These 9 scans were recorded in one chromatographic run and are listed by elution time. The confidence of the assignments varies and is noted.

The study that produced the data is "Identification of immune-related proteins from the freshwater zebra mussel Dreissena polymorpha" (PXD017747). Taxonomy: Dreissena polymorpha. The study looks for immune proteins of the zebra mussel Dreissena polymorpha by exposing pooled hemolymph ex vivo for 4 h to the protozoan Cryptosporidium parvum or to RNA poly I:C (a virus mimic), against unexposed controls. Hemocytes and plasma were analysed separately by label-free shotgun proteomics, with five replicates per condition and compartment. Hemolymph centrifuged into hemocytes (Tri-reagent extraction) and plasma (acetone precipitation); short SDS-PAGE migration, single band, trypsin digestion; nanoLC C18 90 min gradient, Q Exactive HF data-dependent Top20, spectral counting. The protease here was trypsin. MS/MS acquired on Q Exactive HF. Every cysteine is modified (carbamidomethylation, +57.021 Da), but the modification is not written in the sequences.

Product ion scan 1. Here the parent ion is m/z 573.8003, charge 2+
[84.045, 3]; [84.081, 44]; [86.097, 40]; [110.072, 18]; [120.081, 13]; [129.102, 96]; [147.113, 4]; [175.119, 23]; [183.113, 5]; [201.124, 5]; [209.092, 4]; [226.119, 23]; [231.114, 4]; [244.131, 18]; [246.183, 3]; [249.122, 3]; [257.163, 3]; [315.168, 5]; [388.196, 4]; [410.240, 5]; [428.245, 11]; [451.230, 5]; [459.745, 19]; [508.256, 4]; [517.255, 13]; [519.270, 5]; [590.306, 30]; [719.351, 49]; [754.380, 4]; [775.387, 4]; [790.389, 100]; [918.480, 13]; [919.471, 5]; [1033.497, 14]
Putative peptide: IDKAEANMVR
Estimated confidence: 0.75
Matched peaks: 84.045: immonium E-H2O, 84.081: immonium K-NH3, 86.097: immonium L/I, 175.119: y1, 201.124: a2, 231.114: internal MV, 244.131: internal DK, 257.163: y2-NH3, 315.168: internal DKA, 388.196: y3-NH3, 410.240: b4-H2O, 428.245: b4, 451.230: y8-NH3++, 459.745: y8++, 508.256: y9-H2O++, 517.255: y9++, 519.270: y4, 590.306: y5, 719.351: y6, 790.389: y7, 918.480: y8, 1033.497: y9

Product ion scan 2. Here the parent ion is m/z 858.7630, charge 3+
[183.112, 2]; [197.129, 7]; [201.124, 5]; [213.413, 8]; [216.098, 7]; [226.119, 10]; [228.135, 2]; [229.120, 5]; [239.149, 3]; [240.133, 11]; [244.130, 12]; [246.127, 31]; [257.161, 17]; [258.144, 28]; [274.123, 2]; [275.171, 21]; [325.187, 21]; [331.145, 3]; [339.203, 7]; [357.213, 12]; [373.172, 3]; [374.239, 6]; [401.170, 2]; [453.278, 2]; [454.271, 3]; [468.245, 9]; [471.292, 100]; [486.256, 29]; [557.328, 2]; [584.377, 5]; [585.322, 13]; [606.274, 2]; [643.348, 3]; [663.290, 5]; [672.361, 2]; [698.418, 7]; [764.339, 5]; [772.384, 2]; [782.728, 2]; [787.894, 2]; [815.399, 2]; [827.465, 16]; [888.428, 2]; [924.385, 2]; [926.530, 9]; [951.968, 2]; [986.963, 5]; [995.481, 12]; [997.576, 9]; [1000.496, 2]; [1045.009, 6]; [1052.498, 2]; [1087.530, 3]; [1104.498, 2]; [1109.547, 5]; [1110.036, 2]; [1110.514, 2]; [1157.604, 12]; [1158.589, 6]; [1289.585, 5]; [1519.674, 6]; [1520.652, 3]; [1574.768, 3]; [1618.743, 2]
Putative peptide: LDKEVSQAESSDKCAVENIPVQK
Estimated confidence: 0.75
Matched peaks: 197.129: internal PV, 201.124: a2, 216.098: internal SQ, 228.135: internal NI, 229.120: b2, 244.130: internal DK, 257.161: y2-H2O, 258.144: y2-NH3, 275.171: y2, 325.187: internal NIP, 331.145: internal CAV, 339.203: b3-H2O, 357.213: b3, 373.172: internal DKE, 374.239: y3, 454.271: y4-NH3, 468.245: b4-H2O, 471.292: y4, 486.256: b4, 557.328: a5, 584.377: y5, 585.322: b5, 643.348: y11++, 672.361: b6, 698.418: y6, 782.728: y21+++, 787.894: y14++, 827.465: y7, 926.530: y8, 951.968: y17++, 986.963: b18-H2O++, 995.481: y18++, 997.576: y9, 1000.496: b9, 1045.009: y19++, 1052.498: b19++, 1087.530: b10, 1109.547: y20++, 1157.604: y10, 1289.585: b12, 1574.768: y14

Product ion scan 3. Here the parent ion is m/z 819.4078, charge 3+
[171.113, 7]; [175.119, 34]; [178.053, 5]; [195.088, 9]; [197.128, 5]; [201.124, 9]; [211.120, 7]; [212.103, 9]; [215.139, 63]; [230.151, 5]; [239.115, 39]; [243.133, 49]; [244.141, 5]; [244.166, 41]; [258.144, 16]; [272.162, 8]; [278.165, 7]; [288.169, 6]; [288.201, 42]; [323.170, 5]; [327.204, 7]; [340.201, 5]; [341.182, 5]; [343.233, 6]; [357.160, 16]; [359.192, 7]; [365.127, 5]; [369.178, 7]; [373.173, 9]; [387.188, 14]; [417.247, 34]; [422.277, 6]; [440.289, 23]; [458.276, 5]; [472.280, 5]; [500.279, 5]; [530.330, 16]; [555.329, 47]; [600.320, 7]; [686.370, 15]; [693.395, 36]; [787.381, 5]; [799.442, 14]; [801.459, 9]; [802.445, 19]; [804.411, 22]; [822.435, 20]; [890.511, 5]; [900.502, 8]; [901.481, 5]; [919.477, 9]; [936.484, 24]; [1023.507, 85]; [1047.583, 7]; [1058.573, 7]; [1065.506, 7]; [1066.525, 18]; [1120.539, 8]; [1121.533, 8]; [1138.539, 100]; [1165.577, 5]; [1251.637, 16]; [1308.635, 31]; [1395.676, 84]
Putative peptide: RKTLEYVCDQDFTLMPPVSR picked at isotope +1
Estimated confidence: 0.85
Molecular formula: C107H171N29O33S2 | Theoretical neutral mass: 2454.2036 Da | Protein match: C3/C5 convertase (DPMN_149684, A0A9D4J5J2) | Location: 43-62
Matched peaks: 175.119: y1, 244.141: y2-H2O, 278.165: y5++, 458.276: y4, 555.329: y5, 686.370: y6, 799.442: y7, 890.511: b7, 900.502: y8, 1047.583: y9, 1165.577: b9

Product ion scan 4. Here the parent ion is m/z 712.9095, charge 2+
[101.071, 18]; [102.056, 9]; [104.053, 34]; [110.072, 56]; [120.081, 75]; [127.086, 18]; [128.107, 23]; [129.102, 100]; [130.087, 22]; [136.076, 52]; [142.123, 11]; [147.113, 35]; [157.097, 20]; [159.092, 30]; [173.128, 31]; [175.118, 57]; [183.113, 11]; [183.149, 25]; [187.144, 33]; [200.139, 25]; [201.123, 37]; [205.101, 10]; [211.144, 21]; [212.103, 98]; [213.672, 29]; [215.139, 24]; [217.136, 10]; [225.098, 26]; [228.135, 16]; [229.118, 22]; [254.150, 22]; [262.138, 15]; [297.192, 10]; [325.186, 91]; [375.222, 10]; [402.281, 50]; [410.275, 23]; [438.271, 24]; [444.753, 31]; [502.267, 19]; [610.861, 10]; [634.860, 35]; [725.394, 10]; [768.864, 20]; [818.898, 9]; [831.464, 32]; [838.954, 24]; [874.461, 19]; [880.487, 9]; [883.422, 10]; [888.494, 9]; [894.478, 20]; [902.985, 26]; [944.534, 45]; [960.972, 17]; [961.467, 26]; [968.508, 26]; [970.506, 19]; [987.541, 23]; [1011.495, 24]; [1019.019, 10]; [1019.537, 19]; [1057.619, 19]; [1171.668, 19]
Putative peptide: IPNILEQAK[Carbamyl]LDK
Estimated confidence: 0.65
Alternative assignments: [Carbamyl]-IPNILEQAKLDK [0.20]
Protein match: Uncharacterized protein (DPMN_145644, A0A9D4J1D9) | Location: 226-237
Matched peaks (first sequence): 101.071: immonium Q, 102.056: immonium E, 129.102: y1-H2O, 130.087: y1-NH3, 147.113: y1, 183.149: a2, 211.144: b2, 262.138: y2, 297.192: a3, 325.186: b3, 375.222: y3, 410.275: a4, 438.271: b4, 874.461: y7, 987.541: y8

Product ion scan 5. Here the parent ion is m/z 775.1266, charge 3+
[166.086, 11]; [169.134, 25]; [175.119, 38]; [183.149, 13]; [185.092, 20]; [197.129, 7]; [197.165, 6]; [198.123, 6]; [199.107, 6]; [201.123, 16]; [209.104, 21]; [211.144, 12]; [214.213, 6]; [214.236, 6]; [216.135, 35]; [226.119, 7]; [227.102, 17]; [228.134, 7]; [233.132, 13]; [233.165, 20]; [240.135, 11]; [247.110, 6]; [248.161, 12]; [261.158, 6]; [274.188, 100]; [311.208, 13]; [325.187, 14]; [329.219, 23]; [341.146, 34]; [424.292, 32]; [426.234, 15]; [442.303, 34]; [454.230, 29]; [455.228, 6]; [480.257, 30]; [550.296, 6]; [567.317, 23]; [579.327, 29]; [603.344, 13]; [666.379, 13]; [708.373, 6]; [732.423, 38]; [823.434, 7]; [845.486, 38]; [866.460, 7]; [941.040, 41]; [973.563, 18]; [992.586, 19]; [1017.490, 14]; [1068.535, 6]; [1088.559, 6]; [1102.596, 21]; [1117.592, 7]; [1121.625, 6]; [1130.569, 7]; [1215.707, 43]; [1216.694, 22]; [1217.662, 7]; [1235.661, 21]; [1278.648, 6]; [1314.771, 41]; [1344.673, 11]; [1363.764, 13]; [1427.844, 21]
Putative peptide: ISKLPENLIVLEKLETLDVR picked at isotope +1
Estimated confidence: 0.99
Molecular formula: C105H184N26O32 | Theoretical neutral mass: 2321.3570 Da | Protein match: Uncharacterized protein (DPMN_001921, A0A9D4RQR9) | Location: 95-114
Matched peaks: 175.119: y1, 183.149: internal LP-CO, 198.123: internal SK-H2O, 199.107: internal PE-CO, 201.123: b2, 211.144: internal LP, 216.135: internal SK, 227.102: internal PE, 228.134: internal NL, 274.188: y2, 311.208: b3-H2O, 329.219: b3, 341.146: internal PEN, 424.292: b4-H2O, 442.303: b4, 454.230: internal LPEN, 567.317: internal PENLI, 603.344: y5, 666.379: internal PENLIV, 845.486: y7, 941.040: y16++, 973.563: y8, 1102.596: y9, 1215.707: y10, 1314.771: y11, 1427.844: y12

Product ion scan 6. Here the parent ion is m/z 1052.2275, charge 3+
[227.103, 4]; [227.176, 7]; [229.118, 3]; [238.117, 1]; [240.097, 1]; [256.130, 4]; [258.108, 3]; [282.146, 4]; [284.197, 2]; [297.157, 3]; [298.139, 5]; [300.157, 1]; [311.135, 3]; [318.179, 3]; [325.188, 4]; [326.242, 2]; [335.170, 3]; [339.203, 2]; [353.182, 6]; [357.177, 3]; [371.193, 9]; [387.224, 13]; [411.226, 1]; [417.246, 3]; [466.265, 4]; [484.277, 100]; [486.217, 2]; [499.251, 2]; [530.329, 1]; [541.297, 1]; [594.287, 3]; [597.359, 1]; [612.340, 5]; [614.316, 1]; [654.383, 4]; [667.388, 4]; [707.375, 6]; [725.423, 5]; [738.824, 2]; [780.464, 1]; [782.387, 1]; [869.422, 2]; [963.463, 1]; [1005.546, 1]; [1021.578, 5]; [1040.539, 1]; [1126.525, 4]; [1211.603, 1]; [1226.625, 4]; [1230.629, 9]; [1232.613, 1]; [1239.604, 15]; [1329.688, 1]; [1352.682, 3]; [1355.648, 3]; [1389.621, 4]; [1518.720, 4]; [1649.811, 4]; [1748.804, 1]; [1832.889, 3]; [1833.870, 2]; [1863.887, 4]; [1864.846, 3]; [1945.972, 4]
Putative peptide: IIVEQAAPAGAPEALPSSVDKWYYIPPSAL picked at isotope +1
Estimated confidence: 0.90
Molecular formula: C148H225N33O43 | Theoretical neutral mass: 3152.6434 Da | Protein match: Inorganic pyrophosphatase (DPMN_024284, A0A9D4LPG1) | Location: 263-292
Matched peaks: 227.103: internal PE, 227.176: b2, 229.118: internal VE, 238.117: internal PSA-H2O, 240.097: internal EQ-H2O, 256.130: internal PSA, 258.108: internal EQ, 282.146: internal PPS, 297.157: internal APAG, 298.139: internal APE, 326.242: b3, 353.182: internal PPSA, 357.177: internal VEQ, 371.193: internal PSSV, 387.224: y4, 411.226: internal PEAL, 466.265: y5-H2O, 484.277: y5, 486.217: internal PSSVD, 597.359: y6, 614.316: internal PSSVDK, 654.383: b6, 725.423: b7, 1021.578: b11, 1230.629: b13-NH3, 1352.682: y11

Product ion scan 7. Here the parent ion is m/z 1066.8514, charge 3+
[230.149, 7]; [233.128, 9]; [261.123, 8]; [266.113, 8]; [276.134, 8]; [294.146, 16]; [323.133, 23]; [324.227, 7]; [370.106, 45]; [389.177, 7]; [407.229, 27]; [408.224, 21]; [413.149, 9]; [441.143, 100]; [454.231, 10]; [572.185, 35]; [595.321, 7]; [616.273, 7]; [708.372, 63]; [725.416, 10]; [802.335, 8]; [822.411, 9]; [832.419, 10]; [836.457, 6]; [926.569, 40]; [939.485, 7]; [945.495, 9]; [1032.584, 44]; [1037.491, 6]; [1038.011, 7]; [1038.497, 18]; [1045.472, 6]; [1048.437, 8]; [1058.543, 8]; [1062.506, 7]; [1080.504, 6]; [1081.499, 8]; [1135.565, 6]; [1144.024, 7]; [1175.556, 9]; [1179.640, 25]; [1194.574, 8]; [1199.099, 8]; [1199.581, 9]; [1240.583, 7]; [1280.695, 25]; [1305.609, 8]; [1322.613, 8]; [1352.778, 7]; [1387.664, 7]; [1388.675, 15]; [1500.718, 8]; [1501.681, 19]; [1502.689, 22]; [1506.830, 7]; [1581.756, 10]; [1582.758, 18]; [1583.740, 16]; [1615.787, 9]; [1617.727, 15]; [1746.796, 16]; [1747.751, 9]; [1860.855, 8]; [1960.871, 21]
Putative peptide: EGPGLSM[Oxidation]NPLLLTLEDDSD[Dehydrated]GYFKPGFPYK
Estimated confidence: 0.25
Alternative assignments: EGPGLSM[Oxidation]NPLLLTLEDDS[Dehydrated]DGYFKPGFPYK [0.10]
Matched peaks (first sequence): 266.113: b3-H2O, 323.133: b4-H2O, 324.227: internal PLL, 407.229: y3, 454.231: b5, 616.273: internal PGLSM[Oxidation]N, 708.372: y6, 802.335: b8, 836.457: y7, 1037.491: y18++, 1199.099: y21++, 1387.664: y12, 1502.689: y13, 1617.727: y14, 1746.796: y15, 1960.871: y17

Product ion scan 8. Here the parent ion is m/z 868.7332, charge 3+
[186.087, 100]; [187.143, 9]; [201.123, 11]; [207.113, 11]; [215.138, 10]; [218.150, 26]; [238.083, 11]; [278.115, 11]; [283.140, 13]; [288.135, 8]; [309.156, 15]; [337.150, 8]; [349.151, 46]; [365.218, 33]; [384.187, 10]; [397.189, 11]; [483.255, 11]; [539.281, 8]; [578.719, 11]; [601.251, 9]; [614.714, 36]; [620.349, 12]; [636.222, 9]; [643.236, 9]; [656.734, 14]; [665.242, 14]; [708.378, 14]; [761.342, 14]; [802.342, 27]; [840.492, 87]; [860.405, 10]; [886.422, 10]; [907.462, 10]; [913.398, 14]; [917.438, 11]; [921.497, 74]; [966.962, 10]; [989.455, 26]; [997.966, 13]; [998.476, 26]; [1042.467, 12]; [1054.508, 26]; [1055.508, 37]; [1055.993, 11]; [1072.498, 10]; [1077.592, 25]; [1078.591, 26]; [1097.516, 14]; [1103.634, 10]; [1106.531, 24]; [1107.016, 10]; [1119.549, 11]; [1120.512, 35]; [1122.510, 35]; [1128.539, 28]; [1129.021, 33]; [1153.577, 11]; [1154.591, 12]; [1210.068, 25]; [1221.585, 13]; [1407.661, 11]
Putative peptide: NAYGGFYSSQDTVVGLQALTEFAK + a calcium ion in place of two protons (+37.947 Da) (site open)
Estimated confidence: 0.40
Matched peaks: 186.087: b2, 201.123: y2-NH3, 218.150: y2, 278.115: internal YGG, 349.151: b3, 365.218: y3, 989.455: y18-NH3++, 997.966: y18++, 998.476: y18++ iso1, 1077.592: y10, 1078.591: y10 iso1, 1128.539: y21++, 1210.068: y22++

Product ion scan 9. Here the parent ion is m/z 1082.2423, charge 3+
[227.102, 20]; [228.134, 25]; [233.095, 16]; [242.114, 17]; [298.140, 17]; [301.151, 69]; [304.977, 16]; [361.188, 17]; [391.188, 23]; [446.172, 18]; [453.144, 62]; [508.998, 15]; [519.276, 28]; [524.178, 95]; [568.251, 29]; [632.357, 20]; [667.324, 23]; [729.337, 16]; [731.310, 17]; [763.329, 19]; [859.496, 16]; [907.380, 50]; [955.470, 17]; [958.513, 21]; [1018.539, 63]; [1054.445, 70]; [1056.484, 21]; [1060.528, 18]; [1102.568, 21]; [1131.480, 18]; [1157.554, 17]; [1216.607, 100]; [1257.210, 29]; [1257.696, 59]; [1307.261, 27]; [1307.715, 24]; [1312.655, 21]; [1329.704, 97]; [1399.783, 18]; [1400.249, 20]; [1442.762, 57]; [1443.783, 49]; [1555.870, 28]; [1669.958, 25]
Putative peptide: GPSGM[Oxidation]WVGFNVIDKALLLLNNENILKEDK picked at isotope +1
Estimated confidence: 0.75
Alternative assignments: GPSGM[Oxidation]WVGFN[Deamidated]VIDKALLLLNNENILKEDK [0.10]
Protein match: Uncharacterized protein (DPMN_187041, A0A9D4I8P9) | Location: 566-594
Matched peaks (first sequence): 242.114: b3, 361.188: internal FNV, 391.188: y3, 446.172: b5, 519.276: y4, 568.251: b6-CH4SO, 632.357: y5, 667.324: b7-CH4SO, 731.310: b7, 859.496: y7, 1102.568: y9, 1131.480: b11-NH3, 1216.607: y10, 1257.210: y22++, 1312.655: y11-NH3, 1329.704: y11, 1399.783: y24++, 1442.762: y12, 1555.870: y13